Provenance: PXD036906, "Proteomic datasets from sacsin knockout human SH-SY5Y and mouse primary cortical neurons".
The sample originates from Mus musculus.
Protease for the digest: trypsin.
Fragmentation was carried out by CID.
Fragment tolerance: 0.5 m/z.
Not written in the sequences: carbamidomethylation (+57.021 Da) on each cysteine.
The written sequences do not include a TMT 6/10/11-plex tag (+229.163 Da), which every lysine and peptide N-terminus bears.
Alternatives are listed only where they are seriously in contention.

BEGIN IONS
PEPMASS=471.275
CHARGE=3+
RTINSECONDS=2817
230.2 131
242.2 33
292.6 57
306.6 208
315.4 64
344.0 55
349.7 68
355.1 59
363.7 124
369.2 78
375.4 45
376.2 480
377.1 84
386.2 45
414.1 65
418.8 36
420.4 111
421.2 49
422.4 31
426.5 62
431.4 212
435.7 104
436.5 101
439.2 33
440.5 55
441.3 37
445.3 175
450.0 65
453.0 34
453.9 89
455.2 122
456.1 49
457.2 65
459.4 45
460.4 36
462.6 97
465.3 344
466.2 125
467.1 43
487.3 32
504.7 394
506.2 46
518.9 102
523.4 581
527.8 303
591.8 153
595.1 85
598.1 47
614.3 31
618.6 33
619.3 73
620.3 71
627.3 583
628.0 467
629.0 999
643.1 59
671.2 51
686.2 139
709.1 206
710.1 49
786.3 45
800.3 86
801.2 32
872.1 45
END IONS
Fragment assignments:
- b3++, 306.6
- b4++, 363.7
- y1+, 376.2
- y1+ iso1, 377.1
- b1+, 386.2
- b5++, 445.3
- a2+, 455.2
- b6++, 518.9
- y2+, 523.4
- b3-NH3+, 595.1
- y3+, 686.2
- y4+, 800.3
- y4+ iso1, 801.2
Possible identities:
* RPENYFK	99%
Calculated monoisotopic mass: 1410.8025 Da
Explained intensity: 27%
Backbone bonds with an ion: 5 of 6
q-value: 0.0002
From protein: RAD50-interacting protein 1 (Rint1, Q8BZ36)
Precursor neutral mass: 1410.803 Da
Order taken from the database: P2-E3